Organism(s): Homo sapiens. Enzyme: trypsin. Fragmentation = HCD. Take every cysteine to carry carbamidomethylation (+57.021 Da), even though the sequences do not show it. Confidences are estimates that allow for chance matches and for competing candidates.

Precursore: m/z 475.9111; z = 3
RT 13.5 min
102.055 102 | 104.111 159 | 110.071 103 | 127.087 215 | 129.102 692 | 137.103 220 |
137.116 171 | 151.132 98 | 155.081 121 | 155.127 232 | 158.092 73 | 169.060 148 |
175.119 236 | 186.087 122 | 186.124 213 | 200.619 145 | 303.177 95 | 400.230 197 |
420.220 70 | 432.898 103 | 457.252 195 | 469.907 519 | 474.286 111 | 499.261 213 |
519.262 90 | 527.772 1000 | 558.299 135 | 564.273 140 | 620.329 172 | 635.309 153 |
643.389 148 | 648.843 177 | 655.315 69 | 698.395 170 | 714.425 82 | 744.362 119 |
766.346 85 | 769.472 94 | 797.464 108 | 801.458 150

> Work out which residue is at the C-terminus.
Arginine (R).

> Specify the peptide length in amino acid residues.
Length: 15 residues.

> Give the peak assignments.
175.12 is y1 +R, 303.18 is y3 +AG, 400.23 is y4 +P, 200.62 is y4++, 457.25 is y5 +G, 558.30 is y6 +T, 744.36 is y8 +GE, 499.26 is y10++ +PR, 527.77 is y11++ +G, 620.33 is y13++ +GK, 648.84 is y14++ +G, 432.90 is y14+++, 158.09 is y1-NH3, 519.26 is y11-NH3++, 169.06 is b2-H2O, 102.06 is a1, 469.91 is parent-H2O+++, 127.09 is int. GP-CO, 155.08 is int. GP, 186.12 is int. GK

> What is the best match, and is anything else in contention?
EGGKGPRGETGPAGR
Posterior probability: 99%